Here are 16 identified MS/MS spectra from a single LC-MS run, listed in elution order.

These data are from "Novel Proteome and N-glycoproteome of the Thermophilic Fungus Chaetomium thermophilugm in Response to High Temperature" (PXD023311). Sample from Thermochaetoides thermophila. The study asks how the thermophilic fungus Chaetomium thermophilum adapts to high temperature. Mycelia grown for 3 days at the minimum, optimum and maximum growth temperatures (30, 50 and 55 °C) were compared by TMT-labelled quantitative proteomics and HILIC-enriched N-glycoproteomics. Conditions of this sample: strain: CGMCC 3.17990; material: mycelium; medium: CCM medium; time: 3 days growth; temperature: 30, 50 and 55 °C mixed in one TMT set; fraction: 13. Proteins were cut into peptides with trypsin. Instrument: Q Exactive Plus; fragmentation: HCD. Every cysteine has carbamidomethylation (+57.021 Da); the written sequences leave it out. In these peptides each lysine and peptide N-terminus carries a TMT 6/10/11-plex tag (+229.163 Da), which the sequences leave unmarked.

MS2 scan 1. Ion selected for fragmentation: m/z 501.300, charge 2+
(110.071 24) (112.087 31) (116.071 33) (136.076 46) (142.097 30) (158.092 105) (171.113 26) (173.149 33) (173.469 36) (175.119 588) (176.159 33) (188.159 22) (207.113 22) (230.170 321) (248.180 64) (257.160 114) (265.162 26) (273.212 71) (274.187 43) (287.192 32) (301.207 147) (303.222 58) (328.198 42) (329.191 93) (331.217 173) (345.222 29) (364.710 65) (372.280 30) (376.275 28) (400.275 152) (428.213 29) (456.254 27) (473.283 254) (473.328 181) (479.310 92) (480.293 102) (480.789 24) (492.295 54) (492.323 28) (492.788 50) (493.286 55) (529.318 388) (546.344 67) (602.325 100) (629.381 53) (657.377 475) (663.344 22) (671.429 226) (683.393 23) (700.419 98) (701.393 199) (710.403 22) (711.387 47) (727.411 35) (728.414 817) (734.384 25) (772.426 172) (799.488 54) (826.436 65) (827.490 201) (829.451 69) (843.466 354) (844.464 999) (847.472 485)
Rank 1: AVEQAVR, secure, 99%
Stretches of unproven order: none
Ions assigned: 112.087 = immonium R-NH3, 158.092 = y1-NH3, 171.113 = internal AV, 175.119 = y1, 230.170 = cleaved tag, 257.160 = y2-NH3, 273.212 = a1, 274.187 = y2, 301.207 = b1, 328.198 = y3-NH3, 345.222 = y3, 372.280 = a2, 400.275 = b2, 428.213 = internal VEQA, 456.254 = y4-NH3, 473.283 = y4, 492.295 = parent-H2O 2+, 492.788 = parent-NH3 2+, 493.286 = parent-NH3 2+ 13C, 529.318 = b3, 602.325 = y5, 629.381 = a4, 657.377 = b4, 700.419 = a5, 701.393 = y6, 710.403 = b5-H2O, 711.387 = b5-NH3, 728.414 = b5, 799.488 = a6, 827.490 = b6

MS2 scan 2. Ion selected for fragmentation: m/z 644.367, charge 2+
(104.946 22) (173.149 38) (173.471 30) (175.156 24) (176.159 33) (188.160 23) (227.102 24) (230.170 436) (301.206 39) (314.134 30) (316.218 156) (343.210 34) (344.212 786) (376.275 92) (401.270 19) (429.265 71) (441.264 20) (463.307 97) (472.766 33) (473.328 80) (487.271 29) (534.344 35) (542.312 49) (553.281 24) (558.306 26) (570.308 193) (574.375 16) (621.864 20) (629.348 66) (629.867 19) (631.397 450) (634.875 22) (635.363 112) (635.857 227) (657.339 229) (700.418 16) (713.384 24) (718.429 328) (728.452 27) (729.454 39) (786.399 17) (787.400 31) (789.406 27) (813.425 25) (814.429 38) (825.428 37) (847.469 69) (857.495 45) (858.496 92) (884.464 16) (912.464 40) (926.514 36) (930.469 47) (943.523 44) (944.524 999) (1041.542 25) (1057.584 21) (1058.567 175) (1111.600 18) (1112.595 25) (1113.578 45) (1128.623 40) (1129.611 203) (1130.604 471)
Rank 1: NPESPASK, secure, 99%
Stretches of unproven order: none
Ions assigned: 227.102 = internal PE, 230.170 = cleaved tag, 314.134 = internal PES, 316.218 = a1, 344.212 = b1, 376.275 = y1, 441.264 = b2, 463.307 = y2, 472.766 = y7 2+, 534.344 = y3, 542.312 = a3, 553.281 = b3-NH3, 570.308 = b3, 629.348 = a4, 631.397 = y4, 635.363 = parent-H2O 2+, 635.857 = parent-NH3 2+, 657.339 = b4, 700.418 = y5-H2O, 718.429 = y5, 825.428 = b6, 847.469 = y6, 884.464 = a7, 912.464 = b7, 926.514 = y7-H2O, 944.524 = y7

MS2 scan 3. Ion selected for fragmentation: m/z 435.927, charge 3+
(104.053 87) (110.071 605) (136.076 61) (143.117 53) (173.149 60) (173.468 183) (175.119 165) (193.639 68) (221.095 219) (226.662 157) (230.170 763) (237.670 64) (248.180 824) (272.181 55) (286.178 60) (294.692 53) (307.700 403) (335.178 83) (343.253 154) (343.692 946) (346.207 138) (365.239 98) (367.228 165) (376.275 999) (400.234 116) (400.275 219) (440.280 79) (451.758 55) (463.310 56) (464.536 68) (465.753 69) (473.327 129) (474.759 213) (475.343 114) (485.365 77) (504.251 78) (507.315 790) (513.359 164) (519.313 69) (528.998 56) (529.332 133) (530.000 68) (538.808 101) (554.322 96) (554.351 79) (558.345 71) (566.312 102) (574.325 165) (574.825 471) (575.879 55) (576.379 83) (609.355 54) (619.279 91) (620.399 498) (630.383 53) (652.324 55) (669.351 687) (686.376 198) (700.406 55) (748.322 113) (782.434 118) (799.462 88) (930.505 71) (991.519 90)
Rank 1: RANDLMK, secure, 98%
Stretches of unproven order: A2-N3
Ions assigned: 104.053 = immonium M, 193.639 = b1 2+, 230.170 = cleaved tag, 286.178 = b3 2+, 335.178 = b4-NH3 2+, 343.692 = b4 2+, 376.275 = y1, 400.234 = b5 2+, 440.280 = b2-NH3, 465.753 = b6 2+, 507.315 = y2, 554.322 = b3-NH3, 620.399 = y3, 669.351 = b4-NH3, 686.376 = b4, 782.434 = b5-NH3, 799.462 = b5, 930.505 = b6

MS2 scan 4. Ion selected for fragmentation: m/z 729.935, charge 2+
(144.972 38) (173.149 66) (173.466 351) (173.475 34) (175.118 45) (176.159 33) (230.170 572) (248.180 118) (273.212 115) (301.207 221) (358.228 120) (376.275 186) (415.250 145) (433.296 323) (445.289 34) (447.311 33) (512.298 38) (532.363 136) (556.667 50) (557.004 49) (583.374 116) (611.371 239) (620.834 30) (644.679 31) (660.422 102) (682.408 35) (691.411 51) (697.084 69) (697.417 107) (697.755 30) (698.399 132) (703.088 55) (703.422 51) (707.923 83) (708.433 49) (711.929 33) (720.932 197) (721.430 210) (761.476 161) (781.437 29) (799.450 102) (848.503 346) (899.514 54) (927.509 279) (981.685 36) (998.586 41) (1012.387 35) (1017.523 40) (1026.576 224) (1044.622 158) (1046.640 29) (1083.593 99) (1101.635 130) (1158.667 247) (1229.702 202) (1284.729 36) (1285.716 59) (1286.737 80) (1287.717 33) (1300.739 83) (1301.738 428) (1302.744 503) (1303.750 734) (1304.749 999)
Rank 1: AGGPVSTQVGK, secure, 99%
Stretches of unproven order: none
Ions assigned: 230.170 = cleaved tag, 273.212 = a1, 301.207 = b1, 358.228 = b2, 376.275 = y1, 415.250 = b3, 433.296 = y2, 512.298 = b4, 532.363 = y3, 583.374 = a5, 611.371 = b5, 660.422 = y4, 698.399 = b6, 720.932 = parent-H2O 2+, 721.430 = parent-NH3 2+, 761.476 = y5, 781.437 = b7-H2O, 799.450 = b7, 848.503 = y6, 899.514 = a8, 927.509 = b8, 998.586 = a9, 1026.576 = b9, 1044.622 = y8, 1083.593 = b10, 1101.635 = y9, 1158.667 = y10

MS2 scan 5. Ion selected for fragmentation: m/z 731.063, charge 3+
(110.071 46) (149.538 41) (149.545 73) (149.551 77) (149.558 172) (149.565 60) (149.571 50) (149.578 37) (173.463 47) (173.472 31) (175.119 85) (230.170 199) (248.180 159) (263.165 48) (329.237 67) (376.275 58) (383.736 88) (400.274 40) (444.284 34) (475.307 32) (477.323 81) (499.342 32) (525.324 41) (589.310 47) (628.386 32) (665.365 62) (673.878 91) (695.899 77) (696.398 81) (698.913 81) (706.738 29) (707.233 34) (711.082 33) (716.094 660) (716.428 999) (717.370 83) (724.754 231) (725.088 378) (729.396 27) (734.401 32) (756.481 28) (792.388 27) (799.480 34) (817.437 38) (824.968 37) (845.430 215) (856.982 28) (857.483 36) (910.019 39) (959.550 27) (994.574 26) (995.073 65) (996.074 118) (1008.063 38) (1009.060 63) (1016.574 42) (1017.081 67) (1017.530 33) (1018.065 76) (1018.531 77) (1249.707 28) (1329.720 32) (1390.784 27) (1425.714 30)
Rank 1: ANSSQQPPASLDQLPPRR, probable, 90%
Stretches of unproven order: A1-S4, P8-S10, L11-D12, Q13-L14, P15-R17
Ions assigned: 175.119 = y1, 230.170 = cleaved tag, 263.165 = y4 2+, 383.736 = y6 2+, 525.324 = y4, 589.310 = b4, 665.365 = y12-NH3 2+, 673.878 = y12 2+, 717.370 = b5, 729.396 = y13-NH3 2+, 817.437 = a6, 845.430 = b6, 994.574 = y8, 1249.707 = y11, 1329.720 = y12-NH3, 1425.714 = b12

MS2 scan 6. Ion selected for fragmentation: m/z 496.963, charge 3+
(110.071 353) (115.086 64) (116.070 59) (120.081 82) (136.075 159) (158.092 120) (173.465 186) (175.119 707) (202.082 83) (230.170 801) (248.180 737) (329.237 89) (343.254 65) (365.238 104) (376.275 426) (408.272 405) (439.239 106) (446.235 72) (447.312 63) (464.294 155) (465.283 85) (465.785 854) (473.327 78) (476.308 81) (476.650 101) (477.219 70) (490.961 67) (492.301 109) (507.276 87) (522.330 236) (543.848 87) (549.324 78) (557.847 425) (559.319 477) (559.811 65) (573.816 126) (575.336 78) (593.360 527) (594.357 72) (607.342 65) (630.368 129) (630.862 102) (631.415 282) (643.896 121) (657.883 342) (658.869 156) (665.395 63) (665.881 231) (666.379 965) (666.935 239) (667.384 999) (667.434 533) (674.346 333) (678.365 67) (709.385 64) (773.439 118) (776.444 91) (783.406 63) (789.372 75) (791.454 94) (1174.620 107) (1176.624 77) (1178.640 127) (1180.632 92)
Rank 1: LKDDIAAER, secure, 99%
Stretches of unproven order: none
Ions assigned: 158.092 = y1-NH3, 175.119 = y1, 230.170 = cleaved tag, 343.254 = b1, 408.272 = b3 2+, 446.235 = y4, 465.785 = b4 2+, 490.961 = parent-H2O 3+, 522.330 = b5 2+, 557.847 = b6 2+, 559.319 = y5, 573.816 = y8 2+, 593.360 = b7 2+, 657.883 = b8 2+, 674.346 = y6, 789.372 = y7

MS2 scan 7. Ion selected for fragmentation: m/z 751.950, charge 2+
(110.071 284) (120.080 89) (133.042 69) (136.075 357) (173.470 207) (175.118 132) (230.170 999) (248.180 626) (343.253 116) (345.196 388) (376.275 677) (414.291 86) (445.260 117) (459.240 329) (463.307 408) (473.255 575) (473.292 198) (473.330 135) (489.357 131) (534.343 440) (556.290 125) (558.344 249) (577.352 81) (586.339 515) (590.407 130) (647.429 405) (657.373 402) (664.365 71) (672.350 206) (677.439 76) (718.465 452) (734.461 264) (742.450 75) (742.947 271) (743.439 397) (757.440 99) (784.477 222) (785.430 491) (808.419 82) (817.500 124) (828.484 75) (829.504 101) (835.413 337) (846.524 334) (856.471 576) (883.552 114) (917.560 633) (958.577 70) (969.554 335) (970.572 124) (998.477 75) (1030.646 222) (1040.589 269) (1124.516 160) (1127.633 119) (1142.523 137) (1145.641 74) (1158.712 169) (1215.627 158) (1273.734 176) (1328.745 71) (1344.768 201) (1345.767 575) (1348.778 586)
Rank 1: DQIAQALASK, secure, 99%
Stretches of unproven order: none
Ions assigned: 230.170 = cleaved tag, 345.196 = b1, 376.275 = y1, 445.260 = a2, 463.307 = y2, 473.255 = b2, 534.343 = y3, 558.344 = a3, 586.339 = b3, 647.429 = y4, 657.373 = b4, 718.465 = y5, 742.947 = parent-H2O 2+, 743.439 = parent-NH3 2+, 757.440 = a5, 785.430 = b5, 829.504 = y6-NH3, 846.524 = y6, 856.471 = b6, 917.560 = y7, 969.554 = b7, 1030.646 = y8, 1040.589 = b8, 1127.633 = b9, 1158.712 = y9

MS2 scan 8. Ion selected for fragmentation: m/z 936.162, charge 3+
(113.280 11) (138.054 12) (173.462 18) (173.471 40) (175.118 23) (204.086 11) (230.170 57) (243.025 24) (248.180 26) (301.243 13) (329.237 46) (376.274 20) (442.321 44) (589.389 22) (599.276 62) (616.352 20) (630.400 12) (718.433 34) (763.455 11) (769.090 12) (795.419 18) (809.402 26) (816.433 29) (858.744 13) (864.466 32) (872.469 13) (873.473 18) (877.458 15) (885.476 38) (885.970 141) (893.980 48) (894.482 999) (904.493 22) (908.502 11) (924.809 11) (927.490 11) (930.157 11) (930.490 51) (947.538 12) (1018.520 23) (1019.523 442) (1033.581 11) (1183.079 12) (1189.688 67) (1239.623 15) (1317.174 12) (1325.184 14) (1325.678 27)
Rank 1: VIFEGEDPRETDKSEWVVGR, probable, 90%
Stretches of unproven order: G5-E6, P8-D12, K13-E15, W16-G19
Ions assigned: 175.118 = y1, 230.170 = cleaved tag, 301.243 = a1, 329.237 = b1, 442.321 = b2, 589.389 = b3, 599.276 = internal PRETD, 616.352 = y5, 718.433 = b4, 809.402 = b12 2+, 885.476 = y13-H2O 2+, 885.970 = y13-NH3 2+, 894.482 = y13 2+, 904.493 = b6, 930.157 = parent-H2O 3+, 930.490 = parent-NH3 3+, 1019.523 = b7, 1183.079 = y18 2+, 1189.688 = y8, 1239.623 = y19 2+

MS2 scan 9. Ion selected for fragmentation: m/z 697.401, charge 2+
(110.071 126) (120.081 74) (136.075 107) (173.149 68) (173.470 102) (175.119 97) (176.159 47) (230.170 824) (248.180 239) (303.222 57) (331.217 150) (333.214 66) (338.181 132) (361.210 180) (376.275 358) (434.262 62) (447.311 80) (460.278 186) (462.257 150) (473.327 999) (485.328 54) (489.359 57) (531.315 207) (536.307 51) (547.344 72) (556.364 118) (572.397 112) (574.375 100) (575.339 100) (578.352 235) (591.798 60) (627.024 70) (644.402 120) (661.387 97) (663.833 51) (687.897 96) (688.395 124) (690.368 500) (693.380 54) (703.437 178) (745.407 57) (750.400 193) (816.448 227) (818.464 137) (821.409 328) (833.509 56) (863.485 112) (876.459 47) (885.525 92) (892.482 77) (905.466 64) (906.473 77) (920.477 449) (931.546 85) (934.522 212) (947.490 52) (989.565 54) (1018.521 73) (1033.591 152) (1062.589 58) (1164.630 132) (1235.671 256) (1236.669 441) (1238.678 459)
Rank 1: TMIDMVPK isolated at M+1, probable, 90%
Stretches of unproven order: none
Ions assigned: 230.170 = cleaved tag, 303.222 = a1, 331.217 = b1, 376.275 = y1, 434.262 = a2, 462.257 = b2, 473.327 = y2, 547.344 = a3, 572.397 = y3, 575.339 = b3, 687.897 = parent-H2O 2+, 688.395 = parent-NH3 2+, 690.368 = b4, 703.437 = y4, 818.464 = y5, 821.409 = b5, 892.482 = a6, 920.477 = b6, 931.546 = y6, 1062.589 = y7

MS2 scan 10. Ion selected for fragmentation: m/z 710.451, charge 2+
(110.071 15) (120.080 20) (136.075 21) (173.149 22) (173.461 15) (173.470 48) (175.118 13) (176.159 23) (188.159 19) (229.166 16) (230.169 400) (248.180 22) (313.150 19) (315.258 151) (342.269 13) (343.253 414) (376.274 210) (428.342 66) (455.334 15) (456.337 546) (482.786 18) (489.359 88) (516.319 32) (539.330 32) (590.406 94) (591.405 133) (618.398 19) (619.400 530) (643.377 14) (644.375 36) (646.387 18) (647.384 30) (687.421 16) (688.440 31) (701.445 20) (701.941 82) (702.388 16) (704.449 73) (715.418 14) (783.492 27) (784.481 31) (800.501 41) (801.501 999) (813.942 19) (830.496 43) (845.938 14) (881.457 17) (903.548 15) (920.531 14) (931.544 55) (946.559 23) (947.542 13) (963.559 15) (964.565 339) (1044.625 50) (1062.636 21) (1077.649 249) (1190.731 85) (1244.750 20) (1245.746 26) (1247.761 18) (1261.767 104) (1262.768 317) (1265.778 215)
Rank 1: LLYPNTLK, secure, 99%
Stretches of unproven order: none
Ions assigned: 136.075 = immonium Y, 230.169 = cleaved tag, 313.150 = internal PNT, 315.258 = a1, 343.253 = b1, 376.274 = y1, 428.342 = a2, 456.337 = b2, 482.786 = y6 2+, 489.359 = y2, 539.330 = y7 2+, 590.406 = y3, 591.405 = a3, 619.400 = b3, 687.421 = y4-NH3, 701.445 = parent-H2O 2+, 701.941 = parent-NH3 2+, 704.449 = y4, 783.492 = y5-H2O, 784.481 = y5-NH3, 801.501 = y5, 830.496 = b5, 903.548 = a6, 931.544 = b6, 946.559 = y6-H2O, 947.542 = y6-NH3, 964.565 = y6, 1044.625 = b7, 1077.649 = y7

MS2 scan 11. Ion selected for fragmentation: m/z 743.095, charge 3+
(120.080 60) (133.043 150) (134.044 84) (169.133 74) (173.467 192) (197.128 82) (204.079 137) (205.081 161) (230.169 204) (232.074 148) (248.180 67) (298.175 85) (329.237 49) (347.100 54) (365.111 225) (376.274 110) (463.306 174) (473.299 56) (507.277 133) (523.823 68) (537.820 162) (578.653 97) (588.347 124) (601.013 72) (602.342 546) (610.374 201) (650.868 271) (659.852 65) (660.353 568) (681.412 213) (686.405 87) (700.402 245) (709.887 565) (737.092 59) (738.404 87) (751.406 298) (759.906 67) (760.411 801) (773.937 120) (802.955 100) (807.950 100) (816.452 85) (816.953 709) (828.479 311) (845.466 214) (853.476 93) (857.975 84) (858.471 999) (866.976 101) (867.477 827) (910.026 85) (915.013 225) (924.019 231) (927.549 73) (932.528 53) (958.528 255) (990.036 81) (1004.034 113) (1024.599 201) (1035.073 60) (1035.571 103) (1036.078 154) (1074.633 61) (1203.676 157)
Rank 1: KVMQEEPVFAFSK, secure, 99%
Stretches of unproven order: K1-Q4
Ions assigned: 120.080 = immonium F, 230.169 = cleaved tag, 376.274 = y1, 463.306 = y2, 473.299 = b4 2+, 537.820 = b5 2+, 602.342 = b6 2+, 610.374 = y3, 650.868 = b7 2+, 681.412 = y4, 700.402 = b8 2+, 737.092 = parent-H2O 3+, 773.937 = b9 2+, 828.479 = y5, 927.549 = y6, 1024.599 = y7, 1074.633 = b5, 1203.676 = b6

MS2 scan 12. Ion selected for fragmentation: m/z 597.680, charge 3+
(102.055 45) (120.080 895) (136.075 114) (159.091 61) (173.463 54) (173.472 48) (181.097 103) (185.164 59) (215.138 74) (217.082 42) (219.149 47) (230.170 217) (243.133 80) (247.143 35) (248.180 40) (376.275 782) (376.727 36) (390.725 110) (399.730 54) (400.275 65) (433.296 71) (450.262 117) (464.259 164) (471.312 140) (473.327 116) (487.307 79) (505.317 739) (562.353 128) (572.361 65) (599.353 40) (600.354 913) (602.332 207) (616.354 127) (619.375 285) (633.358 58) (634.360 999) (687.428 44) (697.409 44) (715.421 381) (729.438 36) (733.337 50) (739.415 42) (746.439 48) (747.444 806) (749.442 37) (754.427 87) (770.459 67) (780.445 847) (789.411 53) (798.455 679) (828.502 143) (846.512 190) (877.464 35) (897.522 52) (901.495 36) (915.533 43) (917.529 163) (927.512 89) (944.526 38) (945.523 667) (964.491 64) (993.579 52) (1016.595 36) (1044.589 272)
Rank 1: GIAEPTFVLEEK, secure, 99%
Stretches of unproven order: G1-I2
Ions assigned: 102.055 = immonium E, 120.080 = immonium F, 215.138 = internal LE-CO, 219.149 = internal FV-CO, 230.170 = cleaved tag, 243.133 = internal LE, 247.143 = internal FV, 376.275 = y1, 400.275 = b2, 471.312 = b3, 487.307 = y2-H2O, 505.317 = y2, 572.361 = a4, 600.354 = b4, 616.354 = y3-H2O, 634.360 = y3, 697.409 = b5, 729.438 = y4-H2O, 747.444 = y4, 770.459 = a6, 780.445 = b6-H2O, 798.455 = b6, 828.502 = y5-H2O, 846.512 = y5, 917.529 = a7, 927.512 = b7-H2O, 945.523 = b7, 993.579 = y6, 1016.595 = a8, 1044.589 = b8

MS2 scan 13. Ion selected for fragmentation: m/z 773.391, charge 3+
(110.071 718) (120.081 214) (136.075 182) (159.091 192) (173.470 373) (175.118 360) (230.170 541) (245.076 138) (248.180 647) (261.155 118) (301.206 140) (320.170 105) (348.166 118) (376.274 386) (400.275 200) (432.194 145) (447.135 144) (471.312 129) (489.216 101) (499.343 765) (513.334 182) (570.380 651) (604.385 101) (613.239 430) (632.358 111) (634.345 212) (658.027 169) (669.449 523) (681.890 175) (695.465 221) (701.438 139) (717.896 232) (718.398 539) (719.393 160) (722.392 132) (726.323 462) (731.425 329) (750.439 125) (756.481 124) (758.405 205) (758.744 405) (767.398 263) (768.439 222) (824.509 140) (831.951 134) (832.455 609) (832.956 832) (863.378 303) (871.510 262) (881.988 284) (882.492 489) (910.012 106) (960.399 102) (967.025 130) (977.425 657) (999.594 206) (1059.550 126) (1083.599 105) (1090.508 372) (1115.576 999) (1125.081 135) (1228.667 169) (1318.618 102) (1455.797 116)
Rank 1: ALGVVSDEDILNHICYDR, secure, 99%
Stretches of unproven order: L2-G3, C15-D17
Ions assigned: 110.071 = immonium H, 136.075 = immonium Y, 175.118 = y1, 230.170 = cleaved tag, 245.076 = internal DE, 301.206 = b1, 432.194 = y6 2+, 447.135 = internal SDED, 471.312 = b3, 489.216 = y7 2+, 570.380 = b4, 613.239 = y4, 669.449 = b5, 726.323 = y5, 756.481 = b6, 863.378 = y6, 871.510 = b7, 960.399 = y7-NH3, 977.425 = y7, 1090.508 = y8, 1115.576 = b9, 1228.667 = b10, 1318.618 = y10, 1455.797 = b12

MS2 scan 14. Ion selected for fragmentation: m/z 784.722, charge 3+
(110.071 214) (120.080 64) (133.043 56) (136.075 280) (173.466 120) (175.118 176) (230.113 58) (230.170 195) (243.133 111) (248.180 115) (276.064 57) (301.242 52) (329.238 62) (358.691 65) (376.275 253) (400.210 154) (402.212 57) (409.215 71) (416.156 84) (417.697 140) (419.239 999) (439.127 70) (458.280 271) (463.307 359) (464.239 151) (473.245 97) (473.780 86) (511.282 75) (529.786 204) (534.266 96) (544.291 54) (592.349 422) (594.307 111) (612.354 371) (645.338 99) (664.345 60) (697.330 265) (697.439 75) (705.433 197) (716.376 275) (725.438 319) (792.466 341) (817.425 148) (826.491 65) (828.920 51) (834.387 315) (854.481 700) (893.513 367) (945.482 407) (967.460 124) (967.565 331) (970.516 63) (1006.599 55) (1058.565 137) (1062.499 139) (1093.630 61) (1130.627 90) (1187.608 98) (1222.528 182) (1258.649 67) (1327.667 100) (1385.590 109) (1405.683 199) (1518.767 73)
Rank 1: VEPGIELYCDIHYDPFR, secure, 99%
Stretches of unproven order: P3-G4, P15-F16
Ions assigned: 110.071 = immonium H, 120.080 = immonium F, 133.043 = immonium C(cam), 136.075 = immonium Y, 175.118 = y1, 230.170 = cleaved tag, 243.133 = internal IE, 276.064 = internal CD, 301.242 = a1, 329.238 = b1, 402.212 = y3-NH3, 416.156 = internal HYD, 417.697 = y6 2+, 419.239 = y3, 439.127 = internal YCD, 458.280 = b2, 534.266 = y4, 612.354 = b4, 697.330 = y5, 697.439 = a5, 725.438 = b5, 826.491 = a6, 834.387 = y6, 854.481 = b6, 967.460 = b14 2+, 967.565 = b7, 1062.499 = y8, 1130.627 = b8, 1222.528 = y9, 1385.590 = y10, 1405.683 = b10, 1518.767 = b11

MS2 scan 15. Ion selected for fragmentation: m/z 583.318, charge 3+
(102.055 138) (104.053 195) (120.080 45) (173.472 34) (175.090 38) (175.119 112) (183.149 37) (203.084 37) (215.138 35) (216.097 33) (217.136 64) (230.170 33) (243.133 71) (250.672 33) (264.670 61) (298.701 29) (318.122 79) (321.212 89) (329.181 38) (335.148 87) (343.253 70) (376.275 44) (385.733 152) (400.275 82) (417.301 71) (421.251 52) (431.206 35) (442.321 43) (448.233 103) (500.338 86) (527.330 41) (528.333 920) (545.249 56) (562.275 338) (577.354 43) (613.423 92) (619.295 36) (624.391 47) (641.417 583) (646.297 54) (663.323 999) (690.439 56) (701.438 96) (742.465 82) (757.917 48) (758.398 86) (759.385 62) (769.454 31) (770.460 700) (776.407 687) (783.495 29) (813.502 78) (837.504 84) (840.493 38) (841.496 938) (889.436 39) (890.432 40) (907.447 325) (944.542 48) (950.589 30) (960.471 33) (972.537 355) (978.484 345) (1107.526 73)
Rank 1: LGQLEAMLTNLCR, secure, 99%
Stretches of unproven order: none
Ions assigned: 102.055 = immonium E, 104.053 = immonium M, 175.090 = internal AM-CO, 175.119 = y1, 203.084 = internal AM, 215.138 = internal LT, 216.097 = internal TN, 230.170 = cleaved tag, 243.133 = internal LE, 318.122 = y2-NH3, 329.181 = internal LTN, 335.148 = y2, 343.253 = b1, 400.275 = b2, 431.206 = y3-NH3, 448.233 = y3, 500.338 = a3, 528.333 = b3, 545.249 = y4-NH3, 562.275 = y4, 613.423 = a4, 624.391 = b4-NH3, 641.417 = b4, 646.297 = y5-NH3, 663.323 = y5, 742.465 = a5, 758.398 = y6-H2O, 759.385 = y6-NH3, 770.460 = b5, 776.407 = y6, 813.502 = a6, 841.496 = b6, 889.436 = y7-H2O, 890.432 = y7-H2O 13C, 907.447 = y7, 944.542 = a7, 960.471 = y8-H2O, 972.537 = b7, 978.484 = y8, 1107.526 = y9

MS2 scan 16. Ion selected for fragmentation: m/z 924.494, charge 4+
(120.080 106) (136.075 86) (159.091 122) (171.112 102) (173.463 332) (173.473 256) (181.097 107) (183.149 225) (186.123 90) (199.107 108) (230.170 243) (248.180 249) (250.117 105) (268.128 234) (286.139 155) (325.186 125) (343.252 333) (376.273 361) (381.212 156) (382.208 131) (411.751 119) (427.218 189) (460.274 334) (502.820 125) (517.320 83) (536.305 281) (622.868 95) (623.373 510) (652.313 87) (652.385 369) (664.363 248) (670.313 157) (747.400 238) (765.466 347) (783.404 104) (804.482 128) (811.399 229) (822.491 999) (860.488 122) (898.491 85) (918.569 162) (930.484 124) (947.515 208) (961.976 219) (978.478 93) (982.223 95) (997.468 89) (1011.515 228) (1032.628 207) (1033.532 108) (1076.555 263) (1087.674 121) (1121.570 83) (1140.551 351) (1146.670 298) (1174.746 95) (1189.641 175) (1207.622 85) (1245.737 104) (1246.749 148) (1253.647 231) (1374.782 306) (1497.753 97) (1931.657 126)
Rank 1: IPPDLGPINVEPTSIPTLDGWIESLM[Oxidation]QCK, secure, 99%
Stretches of unproven order: P2-D4, P7-I8, P12-I15, P16-W21, S24-L25
Ions assigned: 159.091 = immonium W, 171.112 = internal LG, 181.097 = internal PT-H2O, 199.107 = internal PT, 230.170 = cleaved tag, 286.139 = internal DLG, 325.186 = internal PIN, 343.252 = b1, 376.273 = y1, 382.208 = internal GPIN, 427.218 = internal VEPT, 536.305 = y2, 652.385 = b4, 664.363 = y3, 670.313 = internal PTLDGW, 747.400 = y4-CH4SO, 765.466 = b5, 804.482 = b6-H2O, 811.399 = y4, 822.491 = b6, 860.488 = y5-CH4SO, 947.515 = y6-CH4SO, 961.976 = y14 2+, 1011.515 = y6, 1032.628 = b8, 1076.555 = y7-CH4SO, 1140.551 = y7, 1146.670 = b9, 1189.641 = y8-CH4SO, 1245.737 = b10, 1246.749 = b10 13C, 1253.647 = y8, 1374.782 = b11